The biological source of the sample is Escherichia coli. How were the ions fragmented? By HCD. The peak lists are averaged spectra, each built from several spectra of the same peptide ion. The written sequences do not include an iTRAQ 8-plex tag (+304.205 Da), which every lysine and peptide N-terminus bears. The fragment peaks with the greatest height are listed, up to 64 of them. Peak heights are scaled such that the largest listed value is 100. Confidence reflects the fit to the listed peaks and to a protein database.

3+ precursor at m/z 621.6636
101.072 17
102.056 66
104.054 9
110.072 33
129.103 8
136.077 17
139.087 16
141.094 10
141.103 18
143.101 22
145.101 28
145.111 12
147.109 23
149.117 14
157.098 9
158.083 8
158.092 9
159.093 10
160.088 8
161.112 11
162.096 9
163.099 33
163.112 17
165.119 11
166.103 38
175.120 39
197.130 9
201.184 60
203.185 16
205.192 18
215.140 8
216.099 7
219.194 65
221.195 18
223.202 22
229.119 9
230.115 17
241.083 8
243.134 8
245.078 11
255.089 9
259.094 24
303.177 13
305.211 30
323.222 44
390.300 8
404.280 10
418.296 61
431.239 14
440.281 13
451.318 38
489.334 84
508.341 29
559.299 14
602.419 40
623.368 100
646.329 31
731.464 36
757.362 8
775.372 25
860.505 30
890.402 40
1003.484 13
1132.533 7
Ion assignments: 489.334 is b2+, 102.056 is imm E, 418.296 is b1+, 890.402 is y7+, 602.419 is b3+, 175.120 is y1+, 731.464 is b4+, 646.329 is y5+, 860.505 is b5+, 305.211 is whole tag, 775.372 is y6+, 101.072 is imm Q, 559.299 is y4+, 431.239 is y3+, 303.177 is y2+, 1003.484 is y8+, 158.092 is y1-NH3+, 390.300 is a1+, 757.362 is y6-H2O+, 1132.533 is y9+
Potential peptides:
  LALEELDESQQQR [very strong, 99%]
Modified residues: only the fixed ones
Calculated mass: 1861.9688 Da
Bonds covered: 12 of 12
From protein: Nuclease SbcCD subunit D (sbcD, P0AG76)
Order not fixed by the main ion series: none